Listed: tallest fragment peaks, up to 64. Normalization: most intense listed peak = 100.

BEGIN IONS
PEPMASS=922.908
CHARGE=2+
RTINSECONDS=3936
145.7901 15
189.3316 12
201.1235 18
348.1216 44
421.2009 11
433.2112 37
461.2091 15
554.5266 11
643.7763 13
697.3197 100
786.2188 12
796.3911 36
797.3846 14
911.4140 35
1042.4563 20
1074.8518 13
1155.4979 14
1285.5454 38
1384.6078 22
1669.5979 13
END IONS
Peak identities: y5 697.32 | y6 796.39 | y7 911.41 | y8 1042.46 | y10 1285.55 | y11 1384.61 | b3 348.12 | b4 461.21 | a4 433.21
Putative IDs:
#1 MTDIVDQMDVPQHC(+57.02)R, high, 99%
Calculated monoisotopic mass: 1843.8015 Da
Share of listed intensity explained: 71%
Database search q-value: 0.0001
Precursor neutral mass: 1843.801 Da
Stretches of unproven order: M1-D3, D6-Q7, P11-R15

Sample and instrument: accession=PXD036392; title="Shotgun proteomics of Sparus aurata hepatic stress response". Material from Sparus aurata was analysed. Conditions of this sample: material: liver; trial: net handling; time: 45 days. Protein digestion was performed with trypsin. Mass spectrometer used: Q Exactive.